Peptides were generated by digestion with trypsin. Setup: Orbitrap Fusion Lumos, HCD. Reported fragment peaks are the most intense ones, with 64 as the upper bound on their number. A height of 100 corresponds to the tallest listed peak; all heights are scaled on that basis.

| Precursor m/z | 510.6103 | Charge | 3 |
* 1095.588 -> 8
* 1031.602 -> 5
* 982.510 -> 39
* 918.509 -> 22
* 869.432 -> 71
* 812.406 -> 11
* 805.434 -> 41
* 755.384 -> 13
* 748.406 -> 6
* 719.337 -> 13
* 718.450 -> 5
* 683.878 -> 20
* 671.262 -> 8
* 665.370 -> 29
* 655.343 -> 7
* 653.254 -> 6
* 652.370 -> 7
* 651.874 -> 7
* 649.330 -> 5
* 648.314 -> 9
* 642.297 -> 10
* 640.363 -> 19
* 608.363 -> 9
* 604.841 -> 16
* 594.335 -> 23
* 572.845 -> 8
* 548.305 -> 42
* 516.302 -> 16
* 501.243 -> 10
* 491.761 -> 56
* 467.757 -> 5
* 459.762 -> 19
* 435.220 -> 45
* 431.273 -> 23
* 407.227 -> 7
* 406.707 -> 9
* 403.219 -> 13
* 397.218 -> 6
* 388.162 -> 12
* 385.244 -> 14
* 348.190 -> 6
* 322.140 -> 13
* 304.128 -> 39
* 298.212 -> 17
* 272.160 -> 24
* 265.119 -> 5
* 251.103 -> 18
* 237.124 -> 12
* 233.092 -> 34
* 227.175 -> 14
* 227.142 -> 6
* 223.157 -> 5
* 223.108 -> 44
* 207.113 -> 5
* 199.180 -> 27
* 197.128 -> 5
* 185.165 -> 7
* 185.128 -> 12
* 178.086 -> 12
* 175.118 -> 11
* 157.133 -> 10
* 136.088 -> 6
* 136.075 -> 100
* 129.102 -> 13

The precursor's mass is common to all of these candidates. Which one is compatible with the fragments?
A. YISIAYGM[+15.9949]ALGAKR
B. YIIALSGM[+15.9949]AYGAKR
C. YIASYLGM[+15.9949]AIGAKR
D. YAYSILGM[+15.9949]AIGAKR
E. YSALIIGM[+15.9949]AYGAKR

E
Ion matches (b and y): 6 for A, 9 for B, 7 for C, 3 for D and 17 for E.

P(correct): 0.99
Ion assignments: [(175.118, "y1+"), (431.273, "y4+"), (594.335, "y5+"), (665.370, "y6+"), (812.406, "y7+"), (406.707, "y7++"), (869.432, "y8+"), (982.510, "y9+"), (491.761, "y9++"), (1095.588, "y10+"), (604.841, "y11++"), (640.363, "y12++"), (683.878, "y13++"), (251.103, "b2+"), (322.140, "b3+"), (435.220, "b4+"), (548.305, "b5+"), (748.406, "y7-CH4SO+"), (805.434, "y8-CH4SO+"), (918.509, "y9-CH4SO+"), (459.762, "y9-CH4SO++"), (1031.602, "y10-CH4SO+"), (572.845, "y11-CH4SO++"), (608.363, "y12-CH4SO++"), (233.092, "b2-H2O+"), (304.128, "b3-H2O+"), (223.108, "a2+"), (407.227, "a4+"), (157.133, "int AL-CO"), (185.128, "int AL"), (199.180, "int LI-CO"), (227.175, "int LI"), (272.160, "int SAL"), (298.212, "int ALI"), (385.244, "int SALI"), (136.075, "immonium Y")]